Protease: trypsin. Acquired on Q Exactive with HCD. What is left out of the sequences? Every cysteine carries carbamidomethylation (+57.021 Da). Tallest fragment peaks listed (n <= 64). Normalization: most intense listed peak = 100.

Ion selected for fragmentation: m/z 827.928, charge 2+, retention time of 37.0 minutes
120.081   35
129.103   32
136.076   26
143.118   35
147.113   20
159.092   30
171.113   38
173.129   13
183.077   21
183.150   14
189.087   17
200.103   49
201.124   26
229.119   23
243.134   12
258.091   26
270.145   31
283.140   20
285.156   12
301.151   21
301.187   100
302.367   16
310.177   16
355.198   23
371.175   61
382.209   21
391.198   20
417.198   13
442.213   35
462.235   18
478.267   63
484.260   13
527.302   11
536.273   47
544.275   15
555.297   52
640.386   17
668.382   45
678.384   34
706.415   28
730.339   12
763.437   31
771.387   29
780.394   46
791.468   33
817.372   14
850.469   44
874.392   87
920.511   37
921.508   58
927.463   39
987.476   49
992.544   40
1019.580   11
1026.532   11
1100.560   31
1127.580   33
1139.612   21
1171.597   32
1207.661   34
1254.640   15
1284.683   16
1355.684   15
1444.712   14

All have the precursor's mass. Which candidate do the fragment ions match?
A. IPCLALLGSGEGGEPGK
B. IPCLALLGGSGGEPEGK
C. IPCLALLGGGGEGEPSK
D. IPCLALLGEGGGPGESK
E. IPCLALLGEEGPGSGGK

Answer: A (IPCLALLGSGEGGEPGK).

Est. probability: 99%
Identified fragments:
147.113: y1 +K
301.187: y3 +PG
544.275: y6 +GGE
730.339: y8 +GE
817.372: y9 +S
874.392: y10 +G
987.476: y11 +L
1100.560: y12 +L
1171.597: y13 +A
1284.683: y14 +L
1444.712: y15 +C
771.387: y16²⁺ +P
371.175: b3 +IPC
484.260: b4 +L
555.297: b5 +A
668.382: b6 +L
129.103: y1-H2O
183.150: a2
527.302: a5
640.386: a6
442.213: internal PCLA